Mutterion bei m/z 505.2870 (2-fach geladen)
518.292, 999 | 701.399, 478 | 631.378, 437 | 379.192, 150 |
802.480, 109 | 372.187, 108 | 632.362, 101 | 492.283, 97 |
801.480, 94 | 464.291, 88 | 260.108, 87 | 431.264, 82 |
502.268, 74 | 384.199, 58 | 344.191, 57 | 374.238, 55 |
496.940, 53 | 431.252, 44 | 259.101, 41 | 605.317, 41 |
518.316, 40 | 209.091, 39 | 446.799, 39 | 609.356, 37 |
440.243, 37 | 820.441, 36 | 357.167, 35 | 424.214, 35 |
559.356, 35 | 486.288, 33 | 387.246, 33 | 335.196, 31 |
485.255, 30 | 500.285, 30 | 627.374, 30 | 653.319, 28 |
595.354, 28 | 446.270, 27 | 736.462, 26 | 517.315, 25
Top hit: (-17.03)-QPGLISGNIK (confidence 99%)
Mods: cyclisation to pyroglutamate on the N-terminus
Theoretical neutral mass: 1008.5604 Da
Share of listed intensity explained: 55%
Assigned peaks: 374.238 = y3 | 431.264 = y4 | 518.292 = y5 | 631.378 = y6 | 801.480 = y8 | 209.091 = b2 | 379.192 = b4 | 492.283 = b5 | 500.285 = y5-H2O | 259.101 = internal SGN | 372.187 = internal ISGN

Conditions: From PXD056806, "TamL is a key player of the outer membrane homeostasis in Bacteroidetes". Material from Flavobacterium johnsoniae was analysed. Sample details: medium: CYE medium. Cleavage enzyme: trypsin. Mass spectrometer: timsTOF Pro.